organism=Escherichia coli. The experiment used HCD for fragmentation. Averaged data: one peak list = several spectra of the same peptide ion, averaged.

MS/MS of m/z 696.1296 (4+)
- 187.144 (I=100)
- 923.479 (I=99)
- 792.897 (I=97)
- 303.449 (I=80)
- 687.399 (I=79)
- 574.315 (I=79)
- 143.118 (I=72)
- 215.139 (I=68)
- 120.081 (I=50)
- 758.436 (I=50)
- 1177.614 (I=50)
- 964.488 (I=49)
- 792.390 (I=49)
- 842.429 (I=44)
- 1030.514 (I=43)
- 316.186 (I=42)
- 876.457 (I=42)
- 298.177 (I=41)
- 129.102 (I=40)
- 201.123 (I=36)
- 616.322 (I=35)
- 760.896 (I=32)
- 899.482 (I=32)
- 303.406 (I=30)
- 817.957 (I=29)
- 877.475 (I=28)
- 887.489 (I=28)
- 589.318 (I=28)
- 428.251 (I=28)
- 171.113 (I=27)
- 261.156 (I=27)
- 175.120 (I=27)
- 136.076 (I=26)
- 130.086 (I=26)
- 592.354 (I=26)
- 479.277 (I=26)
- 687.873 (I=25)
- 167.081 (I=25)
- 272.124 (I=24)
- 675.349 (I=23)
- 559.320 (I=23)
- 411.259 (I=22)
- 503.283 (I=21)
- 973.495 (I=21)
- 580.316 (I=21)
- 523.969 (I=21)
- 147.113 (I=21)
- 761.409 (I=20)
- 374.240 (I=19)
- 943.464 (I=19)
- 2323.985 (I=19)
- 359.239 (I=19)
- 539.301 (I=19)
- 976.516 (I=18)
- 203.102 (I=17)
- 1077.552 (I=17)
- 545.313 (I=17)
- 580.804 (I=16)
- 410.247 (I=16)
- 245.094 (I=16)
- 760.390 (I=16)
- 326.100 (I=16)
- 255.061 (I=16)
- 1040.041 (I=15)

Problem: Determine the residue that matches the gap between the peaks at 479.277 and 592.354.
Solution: Difference 113.077, in line with leucine or isoleucine (L/I) (residue mass 113.084).

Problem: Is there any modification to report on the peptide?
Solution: Yes, modified as follows: oxidation on M14.

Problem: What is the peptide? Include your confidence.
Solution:
* NKVHIINLEKTVPM(ox)FNEALAELNK - firm, 99%

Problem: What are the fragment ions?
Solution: 120.08 -> imm(F) | 129.10 -> y1-18 | 130.09 -> y1-17 | 147.11 -> y1 | 261.16 -> y2 | 298.18 -> internal-TVP | 374.24 -> y3 | 410.25 -> b7^2 | 479.28 -> b4 | 503.28 -> y4 | 545.31 -> b14^3 | 574.32 -> y5 | 592.35 -> b5 | 675.35 -> b17^3 | 687.40 -> y6 | 758.44 -> y7 | 760.39 -> b20^3 | 887.49 -> y8 | 973.50 -> y17-17^2 | 1030.51 -> y18-17^2

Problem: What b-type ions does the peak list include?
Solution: b4, b5, b7, b14, b17 and b20.

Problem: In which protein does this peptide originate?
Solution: Small ribosomal subunit protein uS2 (rpsB, P0A7V0), residues 36 to 59.

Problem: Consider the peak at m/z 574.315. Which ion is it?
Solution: At m/z 574.315: y5, corresponding to the last 5 residues (AELNK), charge 1+.

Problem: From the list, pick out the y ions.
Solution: y1, y2, y3, y4, y5, y6, y7 and y8.